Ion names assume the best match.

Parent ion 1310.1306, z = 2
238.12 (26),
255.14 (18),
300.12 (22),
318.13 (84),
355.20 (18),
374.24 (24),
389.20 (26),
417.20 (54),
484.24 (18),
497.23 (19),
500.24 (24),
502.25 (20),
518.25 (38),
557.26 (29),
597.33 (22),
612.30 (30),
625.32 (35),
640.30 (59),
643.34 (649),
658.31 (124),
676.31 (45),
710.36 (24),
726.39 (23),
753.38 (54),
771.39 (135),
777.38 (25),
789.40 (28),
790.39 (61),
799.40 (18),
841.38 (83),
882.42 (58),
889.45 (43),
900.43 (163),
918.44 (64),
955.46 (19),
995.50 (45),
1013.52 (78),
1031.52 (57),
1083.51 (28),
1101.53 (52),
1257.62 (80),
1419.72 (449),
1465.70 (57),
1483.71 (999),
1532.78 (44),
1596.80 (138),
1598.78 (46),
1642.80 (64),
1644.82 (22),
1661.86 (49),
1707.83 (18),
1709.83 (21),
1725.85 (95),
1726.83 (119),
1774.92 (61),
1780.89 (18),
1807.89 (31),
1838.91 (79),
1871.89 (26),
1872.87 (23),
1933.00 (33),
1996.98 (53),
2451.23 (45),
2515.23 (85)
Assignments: nothing assigned
Candidates: no confident match

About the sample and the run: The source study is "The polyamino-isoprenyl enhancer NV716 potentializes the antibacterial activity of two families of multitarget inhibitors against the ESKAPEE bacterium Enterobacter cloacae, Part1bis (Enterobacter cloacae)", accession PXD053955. The specimen is from Enterobacter cloacae. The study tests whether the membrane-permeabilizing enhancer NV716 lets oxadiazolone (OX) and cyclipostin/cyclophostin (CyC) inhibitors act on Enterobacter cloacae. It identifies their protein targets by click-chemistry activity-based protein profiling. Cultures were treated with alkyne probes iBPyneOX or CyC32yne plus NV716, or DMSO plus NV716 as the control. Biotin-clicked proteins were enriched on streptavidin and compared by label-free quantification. Sample conditions: strain: ATCC 23355; material: cell lysate; extract: streptavidin enrichment of click-labelled proteins. Cleaved with trypsin. Spectra from Q Exactive Plus. Fragment peaks have been charge-reduced to 1+ wherever their charge could be determined.